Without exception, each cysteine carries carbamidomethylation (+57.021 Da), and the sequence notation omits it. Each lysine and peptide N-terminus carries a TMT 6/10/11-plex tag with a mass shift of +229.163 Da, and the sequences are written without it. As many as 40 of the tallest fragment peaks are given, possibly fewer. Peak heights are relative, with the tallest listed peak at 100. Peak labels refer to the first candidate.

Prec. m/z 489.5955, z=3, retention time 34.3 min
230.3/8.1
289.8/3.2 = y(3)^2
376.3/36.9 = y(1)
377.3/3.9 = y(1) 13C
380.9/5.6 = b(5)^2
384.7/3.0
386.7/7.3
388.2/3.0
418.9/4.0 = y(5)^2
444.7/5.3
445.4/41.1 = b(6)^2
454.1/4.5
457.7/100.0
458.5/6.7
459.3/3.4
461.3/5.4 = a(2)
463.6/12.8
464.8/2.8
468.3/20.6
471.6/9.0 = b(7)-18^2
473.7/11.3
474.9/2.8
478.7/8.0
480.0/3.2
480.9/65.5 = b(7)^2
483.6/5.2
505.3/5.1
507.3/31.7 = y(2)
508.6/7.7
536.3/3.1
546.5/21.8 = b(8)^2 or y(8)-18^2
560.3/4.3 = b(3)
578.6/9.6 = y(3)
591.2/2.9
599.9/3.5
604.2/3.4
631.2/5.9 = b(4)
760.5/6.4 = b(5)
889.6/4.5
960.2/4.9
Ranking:
* QMAAEEAMK [98%]
Chemical formula: C56[13C]8H109N13[15N]2O19S2 | Error: -1.9 ppm | Matched intensity: 51% | Bond coverage: 6 of 8 | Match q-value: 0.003 | From protein: Double-stranded RNA-specific adenosine deaminase (ADAR, P55265) | Organism: Homo sapiens | Measured neutral mass: 1465.765 Da

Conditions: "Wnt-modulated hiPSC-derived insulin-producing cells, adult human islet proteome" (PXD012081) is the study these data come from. This one is from Homo sapiens. Cells and islets lysed, FASP digestion, TMT 11-plex labelling, offline basic pH reversed-phase fractionation into 12 fractions; nanoLC (Accucore C18, 2.5 h gradient) on Orbitrap Fusion with multi-notch SPS-MS3 quantification. Experimental condition: run type: fraction series; material: hiPSC-derived pancreatic endocrine cells and adult pancreatic islets (mixed in TMT pool); extract: basic pH reversed-phase peptide fraction. The protease used was trypsin. Measured on Orbitrap Fusion (CID). Low-resolution MS/MS; allow 0.5 m/z on fragment masses.